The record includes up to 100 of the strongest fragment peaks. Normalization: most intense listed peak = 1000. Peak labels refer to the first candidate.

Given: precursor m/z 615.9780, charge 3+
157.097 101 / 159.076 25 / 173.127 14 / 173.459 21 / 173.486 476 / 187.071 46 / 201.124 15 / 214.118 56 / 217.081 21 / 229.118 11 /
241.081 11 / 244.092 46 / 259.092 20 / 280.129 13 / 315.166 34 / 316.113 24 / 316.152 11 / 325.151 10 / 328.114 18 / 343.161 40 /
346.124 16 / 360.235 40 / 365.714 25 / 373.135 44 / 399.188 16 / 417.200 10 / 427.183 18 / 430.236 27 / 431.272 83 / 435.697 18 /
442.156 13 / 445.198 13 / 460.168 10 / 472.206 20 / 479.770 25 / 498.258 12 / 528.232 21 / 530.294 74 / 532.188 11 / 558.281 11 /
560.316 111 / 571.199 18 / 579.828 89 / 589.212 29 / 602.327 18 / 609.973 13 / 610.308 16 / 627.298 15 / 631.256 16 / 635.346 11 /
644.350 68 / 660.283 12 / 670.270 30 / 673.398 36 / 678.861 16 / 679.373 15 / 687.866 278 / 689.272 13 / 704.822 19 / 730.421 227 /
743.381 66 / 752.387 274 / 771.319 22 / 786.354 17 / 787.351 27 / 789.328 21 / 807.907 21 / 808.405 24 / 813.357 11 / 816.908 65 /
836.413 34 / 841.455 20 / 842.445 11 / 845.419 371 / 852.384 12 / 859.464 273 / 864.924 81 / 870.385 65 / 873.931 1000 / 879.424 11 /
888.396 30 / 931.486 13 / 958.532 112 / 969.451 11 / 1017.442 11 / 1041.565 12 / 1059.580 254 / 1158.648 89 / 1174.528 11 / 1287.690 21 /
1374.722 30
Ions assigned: y3 = 360.235; y4 = 431.272; y5 = 560.316; y6 = 673.398; y7 = 730.421; y7 2+ = 365.714; y8 = 859.464; y8 2+ = 430.236; y9 = 958.532; y9 2+ = 479.770; y10 = 1059.580; y10 2+ = 530.294; y11 = 1158.648; y11 2+ = 579.828; y12 = 1287.690; y12 2+ = 644.350; y13 = 1374.722; y13 2+ = 687.866; y14 2+ = 752.387; y15 2+ = 816.908; y16 2+ = 845.419; y17 2+ = 873.931; b2 = 157.097; b3 = 214.118; b4 = 343.161; b5 = 472.206; b8 = 787.351; b9 = 888.396; y8-H2O = 841.455; y8-NH3 = 842.445; y10-H2O = 1041.565; y12-H2O 2+ = 635.346; y13-H2O 2+ = 678.861; y14-H2O 2+ = 743.381; y15-H2O 2+ = 807.907; y16-H2O 2+ = 836.413; y17-H2O 2+ = 864.924; b4-H2O = 325.151; b7-H2O = 670.270; b9-H2O = 870.385; b10-H2O = 969.451; a4 = 315.166; p-H2O 3+ = 609.973; p-NH3 3+ = 610.308; internal-GE-CO = 159.076; internal-VT-CO = 173.127; internal-GE = 187.071; internal-VT = 201.124; internal-ES = 217.081; internal-EV = 229.118; internal-EE-H2O = 241.081; internal-GGE = 244.092; internal-EE = 259.092; internal-GEE = 316.113; internal-SEV = 316.152; internal-EES-H2O = 328.114; internal-EES = 346.124; internal-GGEE = 373.135; internal-SEVT = 417.200; y15-H2O 2+ isotope = 808.405
Possible sequences: {"VGGEESEVTVEGLEAGRK": "99%"}
PTMs: none
Monoisotopic mass: 1844.9116 Da
Share of listed intensity explained: 83%
Neutral mass: 1844.912 Da

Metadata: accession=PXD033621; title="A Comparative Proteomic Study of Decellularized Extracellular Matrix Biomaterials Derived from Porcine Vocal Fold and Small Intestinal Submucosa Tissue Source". The biological material was derived from Sus scrofa. Recorded for this sample: material: small intestinal submucosa; treatment: decellularized (commercial). Enzymatic digestion was performed using trypsin. Data acquired on Orbitrap Fusion.